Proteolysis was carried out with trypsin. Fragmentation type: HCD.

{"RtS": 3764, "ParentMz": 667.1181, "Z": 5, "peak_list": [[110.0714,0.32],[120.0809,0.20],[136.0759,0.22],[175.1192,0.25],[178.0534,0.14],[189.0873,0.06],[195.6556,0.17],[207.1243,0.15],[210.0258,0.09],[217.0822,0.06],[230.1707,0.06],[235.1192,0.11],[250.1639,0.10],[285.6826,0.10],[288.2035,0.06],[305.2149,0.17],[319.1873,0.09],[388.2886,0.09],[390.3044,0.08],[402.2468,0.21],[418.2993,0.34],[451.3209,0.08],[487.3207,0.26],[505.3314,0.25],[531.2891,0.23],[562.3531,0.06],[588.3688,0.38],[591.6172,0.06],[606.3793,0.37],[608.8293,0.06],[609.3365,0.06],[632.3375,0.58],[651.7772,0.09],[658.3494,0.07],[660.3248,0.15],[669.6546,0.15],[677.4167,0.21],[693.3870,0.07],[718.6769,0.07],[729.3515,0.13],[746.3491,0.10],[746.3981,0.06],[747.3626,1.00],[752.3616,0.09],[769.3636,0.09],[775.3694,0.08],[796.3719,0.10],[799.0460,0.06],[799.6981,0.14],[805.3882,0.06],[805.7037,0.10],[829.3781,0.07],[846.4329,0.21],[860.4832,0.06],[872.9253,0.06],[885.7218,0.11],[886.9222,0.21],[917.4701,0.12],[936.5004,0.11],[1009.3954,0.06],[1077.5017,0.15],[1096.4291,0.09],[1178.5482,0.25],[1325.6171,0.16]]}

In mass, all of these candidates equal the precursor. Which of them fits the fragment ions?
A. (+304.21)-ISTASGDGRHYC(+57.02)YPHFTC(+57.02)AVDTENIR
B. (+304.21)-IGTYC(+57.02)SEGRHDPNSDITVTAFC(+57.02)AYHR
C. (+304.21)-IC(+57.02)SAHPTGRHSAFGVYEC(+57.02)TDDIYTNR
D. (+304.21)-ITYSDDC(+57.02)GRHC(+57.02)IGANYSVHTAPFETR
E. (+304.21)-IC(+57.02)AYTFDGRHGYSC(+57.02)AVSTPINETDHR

Option A.

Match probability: 0.99
Marked peaks: 175.12 -> y1; 288.20 -> y2; 402.25 -> y3; 531.29 -> y4; 632.34 -> y5; 747.36 -> y6; 846.43 -> y7; 917.47 -> y8; 1077.50 -> y9; 1178.55 -> y10; 1325.62 -> y11; 885.72 -> y22^3+; 418.30 -> b1; 505.33 -> b2; 606.38 -> b3; 677.42 -> b4; 936.50 -> b7; 805.39 -> b12^2+; 886.92 -> b13^2+; 591.62 -> b13^3+; 669.65 -> b15^3+; 718.68 -> b16^3+; 752.36 -> b17^3+; 805.70 -> b18^3+; 829.38 -> b19^3+; 729.35 -> y6-18; 487.32 -> b2-18; 588.37 -> b3-18; 390.30 -> a1; 189.09 -> internal ST; 207.12 -> internal PH-28; 217.08 -> internal DT; 235.12 -> internal PH; 110.07 -> H immonium; 120.08 -> F immonium; 136.08 -> Y immonium; 305.21 -> cleaved tag